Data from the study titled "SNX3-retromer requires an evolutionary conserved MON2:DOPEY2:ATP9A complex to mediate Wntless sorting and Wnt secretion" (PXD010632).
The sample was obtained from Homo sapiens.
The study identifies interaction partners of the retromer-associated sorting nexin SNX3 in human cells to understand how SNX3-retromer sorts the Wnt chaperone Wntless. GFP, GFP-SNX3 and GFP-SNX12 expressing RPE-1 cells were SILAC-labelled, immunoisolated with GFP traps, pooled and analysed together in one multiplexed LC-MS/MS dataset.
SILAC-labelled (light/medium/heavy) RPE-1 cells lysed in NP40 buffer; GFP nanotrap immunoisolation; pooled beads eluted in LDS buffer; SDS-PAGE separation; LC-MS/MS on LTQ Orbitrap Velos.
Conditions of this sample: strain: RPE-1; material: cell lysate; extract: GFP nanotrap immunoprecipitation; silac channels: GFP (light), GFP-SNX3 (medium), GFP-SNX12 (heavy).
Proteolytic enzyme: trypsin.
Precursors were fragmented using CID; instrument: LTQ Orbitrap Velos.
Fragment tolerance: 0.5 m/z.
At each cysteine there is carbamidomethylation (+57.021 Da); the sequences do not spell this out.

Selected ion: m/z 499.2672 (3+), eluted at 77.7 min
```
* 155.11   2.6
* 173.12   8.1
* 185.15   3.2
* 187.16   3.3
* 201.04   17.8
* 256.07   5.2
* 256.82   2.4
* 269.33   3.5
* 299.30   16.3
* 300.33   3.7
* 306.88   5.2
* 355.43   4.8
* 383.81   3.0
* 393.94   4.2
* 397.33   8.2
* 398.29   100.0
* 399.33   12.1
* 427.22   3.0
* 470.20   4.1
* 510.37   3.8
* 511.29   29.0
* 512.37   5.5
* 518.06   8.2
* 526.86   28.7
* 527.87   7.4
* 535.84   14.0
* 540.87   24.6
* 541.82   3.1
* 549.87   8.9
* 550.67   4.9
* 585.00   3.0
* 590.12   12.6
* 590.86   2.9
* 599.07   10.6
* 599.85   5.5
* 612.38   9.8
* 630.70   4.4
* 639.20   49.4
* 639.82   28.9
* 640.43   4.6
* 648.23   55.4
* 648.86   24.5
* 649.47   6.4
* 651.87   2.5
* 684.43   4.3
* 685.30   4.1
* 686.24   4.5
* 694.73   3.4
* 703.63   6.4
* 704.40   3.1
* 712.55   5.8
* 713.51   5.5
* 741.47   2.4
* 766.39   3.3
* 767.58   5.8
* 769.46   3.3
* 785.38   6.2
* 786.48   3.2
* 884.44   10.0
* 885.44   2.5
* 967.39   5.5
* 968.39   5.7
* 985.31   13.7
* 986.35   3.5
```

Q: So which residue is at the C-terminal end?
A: Arginine (R)

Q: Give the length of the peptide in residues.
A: 13 residues.

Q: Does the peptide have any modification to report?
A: Yes, modified as follows: a heavy SILAC label on K4 and a heavy SILAC label on R13.

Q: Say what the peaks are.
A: y1 +R[Label:13C(6)15N(4)] (185.15), y2 +N (299.30), y3 +V (398.29), y4 +L (511.29), y5 +T (612.38), y10²⁺ (599.07), y11²⁺ +V (648.23), b2 +AE (201.04), b7 (769.46), b8 +D (884.44), b10²⁺ +TL (549.87), y7-H2O (766.39), b10-H2O²⁺ (540.87), a2 (173.12), y11-NH3²⁺ or y11-H2O²⁺ (639.82), y3 isotope (399.33), y4 isotope (512.37), b8 isotope (885.44)

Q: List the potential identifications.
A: {"AEVK[Label:13C(6)15N(2)]FEGDTLVNR[Label:13C(6)15N(4)]": 0.99}

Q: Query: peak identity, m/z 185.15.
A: The ion observed at m/z 185.15 is y1. It represents the last residue (R), charge 1+.

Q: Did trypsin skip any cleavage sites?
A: Count: 0.